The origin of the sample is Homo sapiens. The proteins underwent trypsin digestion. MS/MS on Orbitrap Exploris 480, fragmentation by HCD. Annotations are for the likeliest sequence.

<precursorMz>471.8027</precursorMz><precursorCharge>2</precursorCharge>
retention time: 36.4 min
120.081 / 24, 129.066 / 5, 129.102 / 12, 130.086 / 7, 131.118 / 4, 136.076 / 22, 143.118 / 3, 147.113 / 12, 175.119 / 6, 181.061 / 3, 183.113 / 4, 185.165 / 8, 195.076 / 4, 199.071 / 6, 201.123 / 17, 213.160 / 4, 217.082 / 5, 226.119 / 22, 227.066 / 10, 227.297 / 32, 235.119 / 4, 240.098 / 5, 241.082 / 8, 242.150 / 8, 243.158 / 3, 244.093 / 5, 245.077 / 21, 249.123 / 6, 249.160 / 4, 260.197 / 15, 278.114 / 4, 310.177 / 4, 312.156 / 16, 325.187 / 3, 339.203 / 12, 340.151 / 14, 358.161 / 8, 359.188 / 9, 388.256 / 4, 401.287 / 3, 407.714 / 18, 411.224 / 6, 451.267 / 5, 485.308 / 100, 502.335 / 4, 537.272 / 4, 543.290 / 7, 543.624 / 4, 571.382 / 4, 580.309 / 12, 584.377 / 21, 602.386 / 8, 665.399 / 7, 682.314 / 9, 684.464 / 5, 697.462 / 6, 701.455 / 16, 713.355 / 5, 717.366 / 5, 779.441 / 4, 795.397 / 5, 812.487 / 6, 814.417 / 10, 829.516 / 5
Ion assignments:
y1 +K: 147.11
y2 +I: 260.20
y6: 602.39
y7 +V: 701.46
y8 +Q: 829.52
b2 +IQ: 242.15
y1-18: 129.10
y1-17: 130.09
y5-18: 485.31
y5-18^2: 243.16
y6-18: 584.38
y8-17: 812.49
b7-18: 665.40
Best hit: IQVVSVGIK (confidence 70%) or IQLEAKIK (confidence 30%)
More than one sequence is compatible with the scan.